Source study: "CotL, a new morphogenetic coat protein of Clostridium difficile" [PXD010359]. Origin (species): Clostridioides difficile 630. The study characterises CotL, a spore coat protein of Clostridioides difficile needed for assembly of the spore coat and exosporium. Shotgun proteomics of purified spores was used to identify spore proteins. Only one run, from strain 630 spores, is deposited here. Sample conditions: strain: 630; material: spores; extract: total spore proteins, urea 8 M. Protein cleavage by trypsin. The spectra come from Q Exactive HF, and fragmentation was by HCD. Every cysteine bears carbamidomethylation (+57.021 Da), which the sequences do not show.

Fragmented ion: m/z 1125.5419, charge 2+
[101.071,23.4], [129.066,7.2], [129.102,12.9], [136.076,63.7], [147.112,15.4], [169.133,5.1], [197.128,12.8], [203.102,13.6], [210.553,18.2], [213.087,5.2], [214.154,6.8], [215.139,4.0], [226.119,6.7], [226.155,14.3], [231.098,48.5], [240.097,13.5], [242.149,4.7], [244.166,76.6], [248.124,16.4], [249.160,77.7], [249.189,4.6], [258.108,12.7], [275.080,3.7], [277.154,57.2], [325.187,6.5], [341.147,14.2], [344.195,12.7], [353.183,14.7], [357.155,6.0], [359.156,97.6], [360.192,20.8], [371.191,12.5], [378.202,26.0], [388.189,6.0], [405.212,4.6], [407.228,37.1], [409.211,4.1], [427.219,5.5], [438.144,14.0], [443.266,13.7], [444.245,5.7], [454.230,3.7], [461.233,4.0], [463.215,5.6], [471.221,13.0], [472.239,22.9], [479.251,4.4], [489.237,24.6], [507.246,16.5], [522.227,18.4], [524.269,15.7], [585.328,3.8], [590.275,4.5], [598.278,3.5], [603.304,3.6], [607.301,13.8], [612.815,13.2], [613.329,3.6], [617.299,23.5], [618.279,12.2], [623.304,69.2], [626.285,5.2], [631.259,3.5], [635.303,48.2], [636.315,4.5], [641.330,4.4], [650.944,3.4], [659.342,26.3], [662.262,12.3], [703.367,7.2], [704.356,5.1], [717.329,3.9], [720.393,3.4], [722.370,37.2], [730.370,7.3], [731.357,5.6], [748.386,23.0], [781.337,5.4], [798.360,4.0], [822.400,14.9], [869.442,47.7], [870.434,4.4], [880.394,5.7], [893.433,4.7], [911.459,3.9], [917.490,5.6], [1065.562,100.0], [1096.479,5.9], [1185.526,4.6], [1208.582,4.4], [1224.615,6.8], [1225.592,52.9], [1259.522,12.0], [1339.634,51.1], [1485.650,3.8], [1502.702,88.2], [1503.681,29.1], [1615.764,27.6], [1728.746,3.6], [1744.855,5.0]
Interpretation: YITEQIYNCPVFVTDYPK
Estimated confidence: 99%
Mods: only the fixed ones; Formula: C105H152N22O31S; Explained intensity: 79%; Backbone bonds with an ion: 14 of 17; Source protein: Asparagine--tRNA ligase (asnC, Q185B5); Species: Clostridioides difficile; Order taken from the database: Y1-I2, P10-V11, T14-D15
Marked peaks: imm(Q) at 101.071, y1-H2O at 129.102, imm(Y) at 136.076, y1 at 147.112, internal PV-CO at 169.133, internal PV at 197.128, internal TE-CO at 203.102, internal TE-H2O at 213.087, internal QI-CO at 214.154, internal IT at 215.139, y2-H2O at 226.155, internal TE at 231.098, internal EQ-H2O at 240.097, internal QI at 242.149, y2 at 244.166, a2 at 249.160, internal EQ at 258.108, internal NC at 275.080, b2 at 277.154, internal TEQ-H2O at 341.147, internal PVF at 344.195, internal EQI-H2O at 353.183, internal TEQ at 359.156, b3-H2O at 360.192, internal EQI at 371.191, b3 at 378.202, internal QIY at 405.212, y3 at 407.228, internal YNC at 438.144, internal PVFV at 443.266, internal FVTD at 463.215, internal ITEQ at 472.239, a4 at 479.251, b4-H2O at 489.237, b4 at 507.246, b5-H2O at 617.299, b5-NH3 at 618.279, y5 at 623.304, b5 at 635.303, internal PVFVTD at 659.342, y6-H2O at 704.356, a6 at 720.393, y6 at 722.370, b6-H2O at 730.370, b6-NH3 at 731.357, b6 at 748.386, y7 at 869.442, b7-H2O at 893.433, b7 at 911.459, y9 at 1065.562, b9 at 1185.526, y10 at 1225.592, y11 at 1339.634, y12 at 1502.702